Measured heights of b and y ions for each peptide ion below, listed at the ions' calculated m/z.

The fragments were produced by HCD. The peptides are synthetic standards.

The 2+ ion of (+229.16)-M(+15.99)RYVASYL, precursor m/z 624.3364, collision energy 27
[
    132.102 : 7 [y1]
    295.165 : 34 [y2]
    377.206 : 3 [b1]
    382.197 : 6 [y3]
    398.223 : 10 [b4++]
    433.741 : 12 [b5++]
    453.234 : 3 [y4]
    477.257 : 26 [b6++]
    558.789 : 100 [b7++]
    795.438 : 3 [b4]
    866.476 : 5 [b5]
    871.467 : 3 [y7]
    953.508 : 9 [b6]
    1116.571 : 6 [b7]
]

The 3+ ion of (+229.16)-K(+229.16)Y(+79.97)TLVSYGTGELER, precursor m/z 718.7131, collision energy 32
[
    175.119 : 51 [y1]
    294.218 : 7 [b1++]
    415.733 : 7 [b2++]
    417.246 : 21 [y3]
    466.256 : 29 [b3++]
    522.798 : 65 [b4++]
    572.333 : 100 [b5++]
    587.428 : 4 [b1]
    603.310 : 9 [y5]
    615.849 : 30 [b6++]
    697.380 : 19 [b7++]
    704.357 : 34 [y6]
    725.891 : 16 [b8++]
    761.379 : 37 [y7]
    776.415 : 8 [b9++]
    804.926 : 7 [b10++]
    869.447 : 39 [b11++]
    924.442 : 23 [y8]
    925.989 : 10 [b12++]
    990.510 : 17 [b13++]
    1011.474 : 55 [y9]
    1110.543 : 20 [y10]
    1223.627 : 6 [y11]
]

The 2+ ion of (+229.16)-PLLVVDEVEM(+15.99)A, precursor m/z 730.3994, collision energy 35
[
    237.090 : 54 [y2]
    366.133 : 7 [y3]
    440.307 : 25 [b2]
    553.391 : 70 [b3]
    652.460 : 100 [b4]
    751.528 : 47 [b5]
    866.555 : 78 [b6]
    995.597 : 98 [b7]
    1094.666 : 18 [b8]
    1223.708 : 10 [b9]
]

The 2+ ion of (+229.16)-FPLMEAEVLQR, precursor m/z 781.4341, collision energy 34
[
    175.119 : 21 [y1]
    303.178 : 3 [y2]
    377.239 : 100 [b1]
    416.262 : 4 [y3]
    474.291 : 3 [b2]
    515.330 : 15 [y4]
    587.375 : 7 [b3]
    593.318 : 4 [y10++]
    644.373 : 2 [y5]
    715.410 : 13 [y6]
    718.416 : 6 [b4]
    844.452 : 5 [y7]
    847.459 : 8 [b5]
    918.496 : 4 [b6]
    975.493 : 7 [y8]
    1047.538 : 13 [b7]
    1088.577 : 4 [y9]
    1146.607 : 8 [b8]
    1185.630 : 70 [y10]
    1259.691 : 4 [b9]
    1387.749 : 2 [b10]
]

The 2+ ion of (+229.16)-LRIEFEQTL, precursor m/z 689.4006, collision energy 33
[
    132.102 : 9 [y1]
    233.150 : 35 [y2]
    343.254 : 4 [b1]
    361.208 : 4 [y3]
    371.245 : 18 [b4++]
    444.779 : 7 [b5++]
    499.355 : 4 [b2]
    509.300 : 50 [b6++]
    573.329 : 100 [b7++]
    612.439 : 1 [b3]
    623.853 : 79 [b8++]
    741.482 : 9 [b4]
    888.550 : 5 [b5]
    1017.593 : 20 [b6]
    1035.547 : 3 [y8]
    1145.652 : 16 [b7]
    1246.699 : 3 [b8]
]

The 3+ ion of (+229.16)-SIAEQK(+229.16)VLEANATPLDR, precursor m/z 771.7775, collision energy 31
[
    175.119 : 100 [y1]
    290.146 : 6 [y2]
    317.202 : 15 [b1]
    430.286 : 15 [b2]
    500.283 : 24 [y4]
    501.323 : 6 [b3]
    558.345 : 38 [b6++]
    601.330 : 9 [y5]
    607.879 : 56 [b7++]
    630.366 : 18 [b4]
    664.421 : 44 [b8++]
    672.367 : 9 [y6]
    728.942 : 59 [b9++]
    758.425 : 9 [b5]
    764.461 : 21 [b10++]
    778.454 : 6 [y12++]
    786.410 : 12 [y7]
    821.482 : 29 [b11++]
    842.483 : 24 [y13++]
    857.001 : 32 [b12++]
    907.004 : 12 [y14++]
    907.525 : 71 [b13++]
    942.523 : 21 [y15++]
    986.490 : 21 [y9]
    999.065 : 15 [y16++]
    1012.593 : 6 [b15++]
    1070.107 : 68 [b16++]
    1099.574 : 24 [y10]
    1198.643 : 12 [y11]
]

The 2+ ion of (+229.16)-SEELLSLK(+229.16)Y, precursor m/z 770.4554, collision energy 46
[
    317.202 : 19 [b1]
    446.245 : 35 [b2]
    539.339 : 17 [y2]
    575.287 : 100 [b3]
    652.423 : 6 [y3]
    688.371 : 58 [b4]
    739.455 : 11 [y4]
    801.456 : 27 [b5]
    852.539 : 4 [y5]
    888.488 : 15 [b6]
    1001.572 : 2 [b7]
]

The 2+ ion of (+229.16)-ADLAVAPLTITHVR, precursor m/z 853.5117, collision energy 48
[
    175.119 : 23 [y1]
    274.187 : 6 [y2]
    301.207 : 17 [b1]
    411.246 : 6 [y3]
    416.234 : 100 [b2]
    512.294 : 4 [y4]
    529.318 : 36 [b3]
    600.355 : 53 [b4]
    625.378 : 2 [y5]
    699.424 : 28 [b5]
    770.461 : 20 [b6]
    936.562 : 3 [y8]
    1007.600 : 2 [y9]
    1106.668 : 1 [y10]
    1290.789 : 2 [y12]
]

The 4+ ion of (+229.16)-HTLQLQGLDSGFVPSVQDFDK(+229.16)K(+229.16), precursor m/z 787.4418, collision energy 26
[
    355.213 : 9 [b4++]
    367.270 : 1 [y2++]
    411.755 : 4 [b5++]
    475.785 : 11 [b6++]
    498.318 : 1 [y4++]
    504.295 : 22 [b7++]
    507.961 : 12 [y9+++]
    540.984 : 4 [y10+++]
    560.837 : 6 [b8++]
    581.361 : 4 [b3]
    618.351 : 15 [b9++]
    619.861 : 2 [y6++]
    661.867 : 6 [b10++]
    669.395 : 1 [y7++]
    690.378 : 12 [b11++]
    709.419 : 6 [b4]
    712.911 : 2 [y8++]
    733.534 : 1 [y2]
    761.438 : 100 [y9++]
    763.912 : 17 [b12++]
    775.755 : 1 [y17+++]
    810.972 : 15 [y10++]
    813.446 : 12 [b13++]
    822.503 : 6 [b5]
    884.506 : 10 [y11++]
    913.017 : 16 [y12++]
    950.562 : 5 [b6]
    956.533 : 15 [y13++]
    1007.584 : 2 [b7]
    1014.046 : 21 [y14++]
    1070.588 : 2 [y15++]
    1099.099 : 10 [y16++]
    1120.668 : 1 [b8]
]

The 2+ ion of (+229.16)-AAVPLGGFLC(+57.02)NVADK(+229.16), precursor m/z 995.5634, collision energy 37
[
    301.207 : 25 [b1]
    372.244 : 100 [b2]
    376.276 : 87 [y1]
    471.313 : 80 [b3]
    491.303 : 12 [y2]
    562.340 : 19 [y3]
    568.366 : 3 [b4]
    661.408 : 7 [y4]
    681.450 : 8 [b5]
    738.471 : 4 [b6]
    775.451 : 10 [y5]
    795.493 : 4 [b7]
    935.482 : 11 [y6]
    942.561 : 7 [b8]
    1048.566 : 7 [y7]
    1055.645 : 3 [b9]
    1195.634 : 3 [y8]
    1215.676 : 2 [b10]
    1252.656 : 5 [y9]
    1309.677 : 11 [y10]
    1329.719 : 4 [b11]
    1422.761 : 4 [y11]
    1519.814 : 30 [y12]
    1614.851 : 4 [b14]
    1618.882 : 2 [y13]
]

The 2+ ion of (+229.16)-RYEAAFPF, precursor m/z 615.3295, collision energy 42
[
    166.086 : 4 [y1]
    263.139 : 100 [y2]
    375.211 : 21 [b4++]
    386.271 : 11 [b1]
    410.729 : 27 [b5++]
    484.264 : 8 [b6++]
    532.790 : 1 [b7++]
    549.335 : 2 [b2]
    678.377 : 16 [b3]
    749.414 : 21 [b4]
    820.451 : 31 [b5]
    967.520 : 7 [b6]
]

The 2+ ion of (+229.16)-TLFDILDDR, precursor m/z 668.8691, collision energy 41
[
    175.119 : 80 [y1]
    290.146 : 100 [y2]
    331.218 : 26 [b1]
    405.173 : 5 [y3]
    444.302 : 19 [b2]
    518.257 : 4 [y4]
    591.370 : 10 [b3]
    631.341 : 32 [y5]
    706.397 : 77 [b4]
    746.368 : 4 [y6]
    819.481 : 14 [b5]
    893.436 : 5 [y7]
    932.565 : 4 [b6]
    1006.520 : 5 [y8]
    1047.592 : 10 [b7]
    1162.619 : 4 [b8]
]

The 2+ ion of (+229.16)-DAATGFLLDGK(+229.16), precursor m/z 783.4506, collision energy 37
[
    345.197 : 38 [b1]
    376.276 : 9 [y1]
    416.234 : 29 [b2]
    433.297 : 100 [y2]
    487.271 : 32 [b3]
    548.324 : 22 [y3]
    588.319 : 18 [b4]
    645.341 : 23 [b5]
    661.408 : 19 [y4]
    774.492 : 17 [y5]
    792.409 : 35 [b6]
    905.493 : 24 [b7]
    921.561 : 6 [y6]
    978.582 : 14 [y7]
    1018.577 : 10 [b8]
    1079.630 : 11 [y8]
    1133.604 : 33 [b9]
    1150.667 : 7 [y9]
    1190.625 : 2 [b10]
    1221.704 : 8 [y10]
]

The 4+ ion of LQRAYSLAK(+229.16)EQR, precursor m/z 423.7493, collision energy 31
[
    175.119 : 7 [y1]
    199.629 : 2 [b3++]
    235.148 : 2 [b4++]
    303.178 : 24 [y2]
    360.195 : 1 [b6++]
    395.243 : 15 [y4++]
    398.251 : 4 [b3]
    430.761 : 59 [y5++]
    432.220 : 3 [y3]
    469.288 : 7 [b4]
    484.282 : 23 [y10+++]
    487.303 : 26 [y6++]
    526.969 : 100 [y11+++]
    530.819 : 49 [y7++]
    612.351 : 6 [y8++]
    632.352 : 5 [b5]
    647.869 : 5 [y9++]
    719.383 : 9 [b6]
    832.468 : 2 [b7]
]